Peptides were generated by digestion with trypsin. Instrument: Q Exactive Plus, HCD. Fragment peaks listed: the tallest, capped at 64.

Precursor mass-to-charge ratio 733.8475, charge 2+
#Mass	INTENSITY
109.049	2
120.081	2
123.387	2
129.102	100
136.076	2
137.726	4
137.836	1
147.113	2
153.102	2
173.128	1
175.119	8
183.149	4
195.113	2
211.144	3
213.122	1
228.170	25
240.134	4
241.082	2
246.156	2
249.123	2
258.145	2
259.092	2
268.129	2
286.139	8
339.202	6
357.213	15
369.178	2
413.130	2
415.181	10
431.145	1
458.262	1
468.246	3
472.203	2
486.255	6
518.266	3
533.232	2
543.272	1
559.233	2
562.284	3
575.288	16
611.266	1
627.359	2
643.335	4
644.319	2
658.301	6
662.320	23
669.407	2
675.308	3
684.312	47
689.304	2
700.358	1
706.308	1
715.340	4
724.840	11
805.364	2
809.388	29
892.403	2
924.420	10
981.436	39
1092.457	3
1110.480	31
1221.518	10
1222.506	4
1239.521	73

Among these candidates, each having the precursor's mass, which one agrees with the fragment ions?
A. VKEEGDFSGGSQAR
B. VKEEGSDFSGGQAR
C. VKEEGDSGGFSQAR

A: VKEEGDFSGGSQAR. Per candidate, the matched b and y ions number 19 for A, 15 for B and 15 for C.

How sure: firm, 99%
Peaks accounted for: 120.081 imm F | 175.119 y1 | 211.144 b2-NH3 | 228.170 b2 | 240.134 internal KE-H2O | 241.082 internal EE-H2O | 246.156 y2 | 258.145 internal KE | 259.092 internal EE | 339.202 b3-H2O | 357.213 b3 | 458.262 a4 | 468.246 b4-H2O | 486.255 b4 | 518.266 y5 | 543.272 b5 | 575.288 y6 | 611.266 b12^2 | 658.301 b6 | 662.320 y7 | 675.308 y13-H2O^2 | 684.312 y13^2 | 724.840 parent-H2O^2 | 805.364 b7 | 809.388 y8 | 892.403 b8 | 924.420 y9 | 981.436 y10 | 1110.480 y11 | 1239.521 y12